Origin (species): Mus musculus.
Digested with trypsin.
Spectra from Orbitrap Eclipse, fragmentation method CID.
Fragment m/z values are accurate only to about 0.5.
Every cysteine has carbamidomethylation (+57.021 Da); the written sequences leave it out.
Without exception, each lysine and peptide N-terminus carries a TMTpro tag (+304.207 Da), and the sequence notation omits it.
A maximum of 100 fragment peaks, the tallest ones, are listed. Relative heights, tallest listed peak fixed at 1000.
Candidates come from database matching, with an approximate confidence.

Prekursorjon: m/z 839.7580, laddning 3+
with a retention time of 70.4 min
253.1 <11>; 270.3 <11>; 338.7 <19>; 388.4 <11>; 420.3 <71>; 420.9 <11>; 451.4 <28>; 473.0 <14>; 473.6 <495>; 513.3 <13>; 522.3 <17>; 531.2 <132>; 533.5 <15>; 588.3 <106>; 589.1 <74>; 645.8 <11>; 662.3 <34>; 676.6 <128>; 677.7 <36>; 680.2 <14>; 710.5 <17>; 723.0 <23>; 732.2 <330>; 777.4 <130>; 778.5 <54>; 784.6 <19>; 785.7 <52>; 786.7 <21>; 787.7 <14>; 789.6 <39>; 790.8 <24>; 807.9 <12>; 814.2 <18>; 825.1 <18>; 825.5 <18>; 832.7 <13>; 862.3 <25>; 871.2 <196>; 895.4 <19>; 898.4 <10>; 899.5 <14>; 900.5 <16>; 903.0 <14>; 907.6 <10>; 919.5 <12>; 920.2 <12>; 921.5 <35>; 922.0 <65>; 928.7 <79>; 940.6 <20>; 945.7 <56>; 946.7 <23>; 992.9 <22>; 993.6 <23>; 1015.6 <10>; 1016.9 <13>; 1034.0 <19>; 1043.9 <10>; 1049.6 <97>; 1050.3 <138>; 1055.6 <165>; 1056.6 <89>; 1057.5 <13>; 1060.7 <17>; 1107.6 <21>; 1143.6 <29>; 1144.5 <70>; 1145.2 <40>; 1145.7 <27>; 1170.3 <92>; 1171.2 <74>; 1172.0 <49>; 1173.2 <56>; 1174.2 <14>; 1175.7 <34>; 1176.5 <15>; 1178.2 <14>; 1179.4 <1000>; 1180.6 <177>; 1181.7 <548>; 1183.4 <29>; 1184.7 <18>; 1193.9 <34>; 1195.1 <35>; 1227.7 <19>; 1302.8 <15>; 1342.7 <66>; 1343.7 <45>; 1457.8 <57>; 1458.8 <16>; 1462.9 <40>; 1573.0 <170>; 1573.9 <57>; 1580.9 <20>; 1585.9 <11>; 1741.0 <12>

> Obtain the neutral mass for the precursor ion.
Subtract 1.00728 from the m/z and multiply the result by 3: 2516.252 Da.

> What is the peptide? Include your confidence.
- DIEDYDTADDDLRPQK | 99%

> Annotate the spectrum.
420.3 = b1; 451.4 = y1; 473.6 = y5^2; 531.2 = y6^2; 588.3 = y7^2; 676.6 = y3; 677.7 = y3 13C; 723.0 = y10-18^2; 732.2 = y10^2; 777.4 = b4; 778.5 = b4 13C; 789.6 = y11^2; 871.2 = y12^2; 921.5 = b13^2; 945.7 = y5; 946.7 = y5 13C; 1049.6 = y15^2; 1055.6 = b6; 1056.6 = b6 13C; 1175.7 = y7; 1342.7 = b9; 1343.7 = b9 13C; 1457.8 = b10; 1458.8 = b10 13C; 1462.9 = y10; 1573.0 = b11; 1573.9 = b11 13C

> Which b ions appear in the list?
b1, b4, b6, b9, b10, b11 and b13.

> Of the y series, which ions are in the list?
y1, y3, y5, y6, y7, y10, y11, y12 and y15.

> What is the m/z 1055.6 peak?
Peak at m/z 1055.6, assigned b6: the first 6 residues (DIEDYD), charge 1+.

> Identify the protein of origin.
Rhodopsin kinase GRK1 (Grk1, Q9WVL4), residues 91 to 106.